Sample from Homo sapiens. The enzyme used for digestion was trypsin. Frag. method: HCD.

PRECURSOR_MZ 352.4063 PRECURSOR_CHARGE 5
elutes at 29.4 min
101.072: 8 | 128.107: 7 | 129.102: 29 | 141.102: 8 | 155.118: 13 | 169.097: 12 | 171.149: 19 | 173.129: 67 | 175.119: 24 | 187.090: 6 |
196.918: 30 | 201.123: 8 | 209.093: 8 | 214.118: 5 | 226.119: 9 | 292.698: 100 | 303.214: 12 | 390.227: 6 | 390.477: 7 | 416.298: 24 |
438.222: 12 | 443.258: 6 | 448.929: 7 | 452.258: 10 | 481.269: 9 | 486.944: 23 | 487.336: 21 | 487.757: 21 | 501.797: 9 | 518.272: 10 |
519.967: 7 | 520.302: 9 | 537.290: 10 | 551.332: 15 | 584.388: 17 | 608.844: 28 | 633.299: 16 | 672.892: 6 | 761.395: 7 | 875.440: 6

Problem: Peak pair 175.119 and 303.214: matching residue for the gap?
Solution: Difference 128.095, in line with lysine (K) (residue mass 128.095).

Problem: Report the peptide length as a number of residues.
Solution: Peptide length = 15 residues.

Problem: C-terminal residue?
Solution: Arginine [R].

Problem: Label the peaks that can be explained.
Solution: 175.12 [y1]; 303.21 [y2]; 416.30 [y3]; 487.34 [y4]; 584.39 [y5]; 292.70 [y5++]; 501.80 [y8++]; 551.33 [y9++]; 608.84 [y10++]; 672.89 [y11++]; 448.93 [y11+++]; 486.94 [y12+++]; 519.97 [y13+++]; 201.12 [b2]; 173.13 [a2]; 141.10 [int. PA-CO]; 169.10 [int. PA]; 214.12 [int. VN]; 518.27 [int. DVFR]; 520.30 [y13+++ isotope]

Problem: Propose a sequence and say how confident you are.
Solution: TVVNKDVFRDPALKR, near certain, 99%

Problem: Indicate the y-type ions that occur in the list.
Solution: y1, y2, y3, y4, y5, y8, y9, y10, y11, y12 and y13.

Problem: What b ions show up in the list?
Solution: b2.